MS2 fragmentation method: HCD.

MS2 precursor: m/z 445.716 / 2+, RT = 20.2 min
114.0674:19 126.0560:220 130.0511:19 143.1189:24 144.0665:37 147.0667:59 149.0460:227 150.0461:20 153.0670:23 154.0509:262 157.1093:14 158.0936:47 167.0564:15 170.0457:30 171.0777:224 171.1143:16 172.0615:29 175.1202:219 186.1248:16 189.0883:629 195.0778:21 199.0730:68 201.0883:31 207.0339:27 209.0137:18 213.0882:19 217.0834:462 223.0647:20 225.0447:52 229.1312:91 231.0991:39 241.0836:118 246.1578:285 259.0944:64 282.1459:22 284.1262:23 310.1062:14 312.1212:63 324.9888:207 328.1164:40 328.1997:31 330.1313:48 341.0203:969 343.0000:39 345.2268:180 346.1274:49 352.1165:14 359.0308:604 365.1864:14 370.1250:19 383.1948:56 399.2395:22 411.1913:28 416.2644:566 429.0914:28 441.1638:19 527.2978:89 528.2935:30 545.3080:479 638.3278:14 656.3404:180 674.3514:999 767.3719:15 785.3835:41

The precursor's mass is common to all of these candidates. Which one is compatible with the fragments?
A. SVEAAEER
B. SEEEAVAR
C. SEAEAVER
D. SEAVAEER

The answer is B, SEEEAVAR.

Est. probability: 99%
Annotation:
- y1, 175.1202
- y2, 246.1578
- y3, 345.2268
- y4, 416.2644
- y5, 545.3080
- y6, 674.3514
- b2, 217.0834
- b3, 346.1274
- y1-H2O, 157.1093
- y1-NH3, 158.0936
- y2-NH3, 229.1312
- y3-NH3, 328.1997
- y4-NH3, 399.2395
- y5-H2O, 527.2978
- y6-H2O, 656.3404
- y7-H2O, 785.3835
- b2-H2O, 199.0730
- b3-H2O, 328.1164
- a2, 189.0883
- internal AV-CO, 143.1189
- internal AV, 171.1143
- internal EA, 201.0883
- internal EE-CO, 231.0991
- internal EE-H2O, 241.0836
- internal EE, 259.0944
- internal EEA-H2O, 312.1212
- internal EEA, 330.1313